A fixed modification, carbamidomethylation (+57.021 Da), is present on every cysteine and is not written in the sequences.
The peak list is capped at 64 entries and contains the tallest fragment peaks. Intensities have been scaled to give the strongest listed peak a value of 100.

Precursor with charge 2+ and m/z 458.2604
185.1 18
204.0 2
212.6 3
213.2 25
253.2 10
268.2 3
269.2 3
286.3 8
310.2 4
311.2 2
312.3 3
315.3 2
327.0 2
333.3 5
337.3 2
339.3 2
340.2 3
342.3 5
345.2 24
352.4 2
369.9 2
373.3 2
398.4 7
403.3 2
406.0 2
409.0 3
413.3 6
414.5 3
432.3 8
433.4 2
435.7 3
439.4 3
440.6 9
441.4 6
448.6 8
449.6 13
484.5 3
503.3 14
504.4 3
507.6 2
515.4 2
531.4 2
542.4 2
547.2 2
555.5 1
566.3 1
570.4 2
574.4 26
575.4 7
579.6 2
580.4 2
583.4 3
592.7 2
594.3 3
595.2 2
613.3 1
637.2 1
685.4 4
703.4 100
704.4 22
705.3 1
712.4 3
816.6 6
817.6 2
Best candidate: unknown
Observed mass: 914.506 Da

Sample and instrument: The sample was prepared from Bacillus subtilis subsp. subtilis str. 168. The sample: strain: 168 trp+; material: cells (intracellular proteins); extract: Lys-C digest; method: LTQ Orbitrap Elite, CID. Dissociation method: CID. Low-resolution MS/MS; allow 0.5 m/z on fragment masses.